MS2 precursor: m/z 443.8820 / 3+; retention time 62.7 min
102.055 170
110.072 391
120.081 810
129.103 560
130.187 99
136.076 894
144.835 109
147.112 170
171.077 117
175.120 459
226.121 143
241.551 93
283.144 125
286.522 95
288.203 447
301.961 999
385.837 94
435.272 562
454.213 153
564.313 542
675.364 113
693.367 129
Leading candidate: TDKEYEEFLR
Match confidence: 99%
Not ruled out: none close
Molecular formula: C59H88N14O21
Error: -0.5 ppm
Explained intensity: 55%
Bonds covered: 5 of 9
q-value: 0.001
Precursor neutral mass: 1328.624 Da
Assignments: 136.076 [Imm-Y] | 120.081 [Imm-F] | 435.272 [y3+] | 564.313 [y4+] | 175.120 [y1+] | 288.203 [y2+] | 102.055 [Imm-E] | 693.367 [y5+]

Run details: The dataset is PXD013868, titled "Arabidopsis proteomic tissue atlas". Organism: Arabidopsis thaliana. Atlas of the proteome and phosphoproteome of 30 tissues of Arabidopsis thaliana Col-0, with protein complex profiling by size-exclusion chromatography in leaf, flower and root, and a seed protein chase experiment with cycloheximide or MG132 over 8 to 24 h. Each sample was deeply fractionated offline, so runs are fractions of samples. Sample conditions: strain: Columbia-0; genotype: wild type. For digestion, trypsin was used. The instrument in this experiment was Q Exactive HF; ions were fragmented by HCD.